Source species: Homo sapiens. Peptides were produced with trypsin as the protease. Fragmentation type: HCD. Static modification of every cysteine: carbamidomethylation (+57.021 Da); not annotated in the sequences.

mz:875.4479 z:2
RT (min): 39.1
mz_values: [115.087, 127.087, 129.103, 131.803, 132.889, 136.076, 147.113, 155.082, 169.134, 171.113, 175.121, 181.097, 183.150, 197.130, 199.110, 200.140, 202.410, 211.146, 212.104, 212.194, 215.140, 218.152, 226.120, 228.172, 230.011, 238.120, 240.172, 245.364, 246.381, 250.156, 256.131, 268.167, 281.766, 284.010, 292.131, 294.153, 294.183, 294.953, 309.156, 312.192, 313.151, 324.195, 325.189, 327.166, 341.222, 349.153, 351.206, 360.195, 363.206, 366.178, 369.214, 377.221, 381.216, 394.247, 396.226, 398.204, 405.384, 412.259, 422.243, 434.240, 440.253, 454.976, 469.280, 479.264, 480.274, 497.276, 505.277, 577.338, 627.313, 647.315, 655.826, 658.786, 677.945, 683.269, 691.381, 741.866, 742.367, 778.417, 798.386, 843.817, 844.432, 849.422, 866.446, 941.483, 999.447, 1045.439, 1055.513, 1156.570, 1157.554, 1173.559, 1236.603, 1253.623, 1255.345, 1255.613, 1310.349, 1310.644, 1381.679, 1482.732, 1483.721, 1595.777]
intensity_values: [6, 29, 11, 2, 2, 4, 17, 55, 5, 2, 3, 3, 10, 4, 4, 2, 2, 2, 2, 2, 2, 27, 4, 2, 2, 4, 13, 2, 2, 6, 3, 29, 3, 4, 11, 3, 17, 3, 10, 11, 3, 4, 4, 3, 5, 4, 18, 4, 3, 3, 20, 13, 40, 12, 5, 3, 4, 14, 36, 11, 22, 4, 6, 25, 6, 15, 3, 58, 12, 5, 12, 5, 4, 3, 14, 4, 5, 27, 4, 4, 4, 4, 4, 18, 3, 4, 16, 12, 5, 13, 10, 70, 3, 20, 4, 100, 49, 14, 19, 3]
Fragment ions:
147.113	y1
218.152	y2
381.216	y3
577.338	y5
691.381	y6
778.417	y7
941.483	y8
1055.513	y9
1156.570	y10
1253.623	y11
627.313	y11^2
1310.644	y12
655.826	y12^2
1381.679	y13
1482.732	y14
741.866	y14^2
155.082	b2
268.167	b3
369.214	b4
440.253	b5
497.276	b6
1173.559	b12
129.103	y1-H2O
200.140	y2-H2O
363.206	y3-H2O
1236.603	y11-NH3
647.315	y12-NH3^2
250.156	b3-H2O
351.206	b4-H2O
422.243	b5-H2O
479.264	b6-H2O
127.087	a2
240.172	a3
341.222	a4
412.259	a5
469.280	a6
866.446	parent-H2O^2
169.134	internal PV-CO
171.113	internal PT-CO
181.097	internal PT-H2O
183.150	internal PL-CO
197.130	internal PV
199.110	internal PT
211.146	internal PL
212.104	internal NP
215.140	internal LT
226.120	internal AGP
238.120	internal GPT-H2O
256.131	internal GPT
294.183	internal PLT-H2O
312.192	internal PLT
313.151	internal PTN
327.166	internal TAGP
360.195	internal PVY
398.204	internal SNPV
136.076	Y immonium
742.367	y14^2 isotope
Proposed sequence: GPLTAGPTNYSNPVYAK
Probability: 0.99
Theoretical neutral mass: 1748.8733 Da; Error: +4.5 ppm; Share of listed intensity explained: 81%; Bond coverage: 14 of 16; Organism: Homo sapiens; Precursor neutral mass: 1748.881 Da